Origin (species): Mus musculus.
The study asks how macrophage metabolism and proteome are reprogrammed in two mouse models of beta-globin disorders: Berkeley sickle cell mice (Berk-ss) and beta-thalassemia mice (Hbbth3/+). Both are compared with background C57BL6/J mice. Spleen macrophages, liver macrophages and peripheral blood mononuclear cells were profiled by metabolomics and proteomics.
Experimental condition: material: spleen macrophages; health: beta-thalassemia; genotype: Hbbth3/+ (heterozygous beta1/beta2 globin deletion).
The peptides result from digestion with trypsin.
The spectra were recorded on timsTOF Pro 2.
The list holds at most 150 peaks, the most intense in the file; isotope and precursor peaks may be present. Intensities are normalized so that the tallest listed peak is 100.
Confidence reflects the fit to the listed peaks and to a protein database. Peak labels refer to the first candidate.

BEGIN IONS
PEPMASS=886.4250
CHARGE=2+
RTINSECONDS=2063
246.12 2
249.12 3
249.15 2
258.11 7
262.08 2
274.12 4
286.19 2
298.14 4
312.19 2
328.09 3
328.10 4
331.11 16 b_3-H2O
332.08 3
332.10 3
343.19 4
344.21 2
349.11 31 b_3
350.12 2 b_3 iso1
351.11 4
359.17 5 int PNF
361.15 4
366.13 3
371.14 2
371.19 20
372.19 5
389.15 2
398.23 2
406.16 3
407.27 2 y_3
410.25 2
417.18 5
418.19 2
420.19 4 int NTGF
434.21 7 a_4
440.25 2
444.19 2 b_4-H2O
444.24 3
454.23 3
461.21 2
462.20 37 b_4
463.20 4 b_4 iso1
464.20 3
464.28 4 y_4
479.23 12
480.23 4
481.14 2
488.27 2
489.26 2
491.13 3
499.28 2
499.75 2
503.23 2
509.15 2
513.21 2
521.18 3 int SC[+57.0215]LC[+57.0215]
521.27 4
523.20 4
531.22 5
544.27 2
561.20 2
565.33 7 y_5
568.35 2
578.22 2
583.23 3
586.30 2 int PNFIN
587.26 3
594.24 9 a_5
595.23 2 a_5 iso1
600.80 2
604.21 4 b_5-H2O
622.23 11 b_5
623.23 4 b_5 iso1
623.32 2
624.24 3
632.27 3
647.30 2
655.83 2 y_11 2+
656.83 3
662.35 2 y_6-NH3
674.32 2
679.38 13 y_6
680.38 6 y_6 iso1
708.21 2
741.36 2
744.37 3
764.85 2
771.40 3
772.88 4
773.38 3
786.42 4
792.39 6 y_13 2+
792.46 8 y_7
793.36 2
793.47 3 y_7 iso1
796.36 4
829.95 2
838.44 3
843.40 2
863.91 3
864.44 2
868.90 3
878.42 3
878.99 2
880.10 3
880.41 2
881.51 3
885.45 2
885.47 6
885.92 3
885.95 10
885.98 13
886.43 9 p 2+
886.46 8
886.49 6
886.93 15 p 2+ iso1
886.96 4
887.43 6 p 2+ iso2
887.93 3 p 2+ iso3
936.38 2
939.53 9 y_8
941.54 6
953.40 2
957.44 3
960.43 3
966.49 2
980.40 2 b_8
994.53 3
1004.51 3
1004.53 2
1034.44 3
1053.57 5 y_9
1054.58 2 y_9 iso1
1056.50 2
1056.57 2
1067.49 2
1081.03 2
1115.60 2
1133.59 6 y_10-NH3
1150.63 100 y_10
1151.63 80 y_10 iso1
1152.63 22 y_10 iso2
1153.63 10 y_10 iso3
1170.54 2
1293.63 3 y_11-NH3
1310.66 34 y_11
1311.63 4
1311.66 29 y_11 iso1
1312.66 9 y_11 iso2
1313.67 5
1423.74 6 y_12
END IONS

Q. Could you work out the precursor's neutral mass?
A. From (m/z − 1.00728) × 2 we get 1770.835 Da.

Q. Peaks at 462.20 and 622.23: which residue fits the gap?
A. Difference 160.03, in line with cysteine (C) with carbamidomethylation (residue mass 160.03).

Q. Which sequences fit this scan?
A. TSC[+57.0215]LC[+57.0215]PNFINTGFIK
Chance of being right: 0.99